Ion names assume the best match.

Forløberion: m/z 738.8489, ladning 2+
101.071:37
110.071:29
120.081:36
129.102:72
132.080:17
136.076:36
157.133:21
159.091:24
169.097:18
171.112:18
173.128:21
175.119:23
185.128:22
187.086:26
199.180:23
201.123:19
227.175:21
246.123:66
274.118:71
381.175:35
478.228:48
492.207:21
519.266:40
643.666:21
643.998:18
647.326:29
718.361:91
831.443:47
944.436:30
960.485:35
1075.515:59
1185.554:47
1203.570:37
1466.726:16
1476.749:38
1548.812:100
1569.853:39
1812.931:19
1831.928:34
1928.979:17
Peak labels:
| m/z | ion |
|---|---|
| 175.12 | y1 |
| 519.27 | y4 |
| 647.33 | y5 |
| 718.36 | y6 |
| 831.44 | y7 |
| 960.49 | y8 |
| 1075.52 | y9 |
| 1203.57 | y10 |
| 274.12 | b2 |
| 1185.55 | y10-H2O |
| 246.12 | a2 |
| 157.13 | int(IA-CO) |
| 185.13 | int(IA) |
| 101.07 | Imm-Q |
| 159.09 | Imm-W |
Candidate peptides:
1) SWQDEIAQGTWR, 99%
PTMs: none; Explained intensity: 46%; Bonds covered: 8 of 11; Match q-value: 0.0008; Taxon: Mus musculus; Neutral mass: 1475.683 Da

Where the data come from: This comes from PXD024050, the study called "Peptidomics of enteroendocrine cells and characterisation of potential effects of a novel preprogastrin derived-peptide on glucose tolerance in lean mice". The sample under study is from Mus musculus. The samples were not digested with a protease. Measurements were performed with Q Exactive as the instrument.